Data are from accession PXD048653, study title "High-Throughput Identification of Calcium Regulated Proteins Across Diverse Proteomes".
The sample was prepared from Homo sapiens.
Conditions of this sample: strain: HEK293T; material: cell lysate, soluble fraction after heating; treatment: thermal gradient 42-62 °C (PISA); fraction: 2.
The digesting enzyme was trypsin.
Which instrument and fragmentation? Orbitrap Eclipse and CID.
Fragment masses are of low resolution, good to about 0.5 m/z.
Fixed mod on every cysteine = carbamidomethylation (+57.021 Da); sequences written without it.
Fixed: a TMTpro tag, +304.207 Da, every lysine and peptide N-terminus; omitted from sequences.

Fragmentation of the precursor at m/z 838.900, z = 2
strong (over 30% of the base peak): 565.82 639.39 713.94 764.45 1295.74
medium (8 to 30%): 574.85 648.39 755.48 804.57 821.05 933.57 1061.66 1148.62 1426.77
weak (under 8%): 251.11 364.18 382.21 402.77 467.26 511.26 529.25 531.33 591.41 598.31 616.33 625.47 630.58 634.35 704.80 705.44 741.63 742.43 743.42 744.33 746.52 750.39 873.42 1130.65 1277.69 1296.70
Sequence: NATNVEQSFMTM [0.99]
Share of listed intensity explained: 33%
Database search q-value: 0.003
Protein match: Ras-related protein Rab-1A (RAB1A, P62820)
Residues: 157-168
Organism: Homo sapiens
Measured neutral mass: 1675.785 Da
Cleavage: one end was not made by the enzyme
Order not fixed by the main ion series: N1-T3, T11-M12
Peaks accounted for: 251.11 = y2 | 364.18 = y3-H2O | 382.21 = y3 | 511.26 = y4-H2O | 529.25 = y4 | 591.41 = b3 | 598.31 = y5-H2O | 616.33 = y5 | 705.44 = b4 | 744.33 = y6 | 804.57 = b5 | 873.42 = y7 | 933.57 = b6 | 1061.66 = b7 | 1130.65 = b8-H2O | 1148.62 = b8 | 1277.69 = b9-H2O | 1295.74 = b9 | 1296.70 = b9 M+1 | 1426.77 = b10